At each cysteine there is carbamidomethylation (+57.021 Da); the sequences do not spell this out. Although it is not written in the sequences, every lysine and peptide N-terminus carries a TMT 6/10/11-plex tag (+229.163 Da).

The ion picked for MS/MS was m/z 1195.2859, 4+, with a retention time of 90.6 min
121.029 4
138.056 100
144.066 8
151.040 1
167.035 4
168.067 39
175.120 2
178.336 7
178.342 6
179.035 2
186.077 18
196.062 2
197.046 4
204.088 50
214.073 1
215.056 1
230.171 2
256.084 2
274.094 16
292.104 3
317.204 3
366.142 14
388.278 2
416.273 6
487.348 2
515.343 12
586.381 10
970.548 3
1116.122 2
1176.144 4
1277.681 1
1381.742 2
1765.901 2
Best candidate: SVVAPATDGGLNLTSTFLR, glycosylated (about 2629 Da of glycan, composition uncertain), taking the precursor as the M+1 isotope peak, 0.90
Observed mass: 4777.114 Da
Peak assignments:
ion	m/z
y1	175.120
b1	317.204
b2	416.273
b3	515.343
b4	586.381
b8	970.548
a2	388.278
a3	487.348
oxonium HexNAc fragment	138.056
oxonium HexNAc fragment	144.066
oxonium HexNAc-2H2O	168.067
oxonium HexNAc-H2O	186.077
oxonium HexNAc	204.088
oxonium HexHexNAc	366.142
Y1^2	1176.144
Y2^2	1277.681
whole tag	230.171

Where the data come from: The study's record names Homo sapiens and Rattus norvegicus. The protease here was trypsin. The measurements used Orbitrap Fusion Lumos as the mass spectrometer and HCD for fragmentation.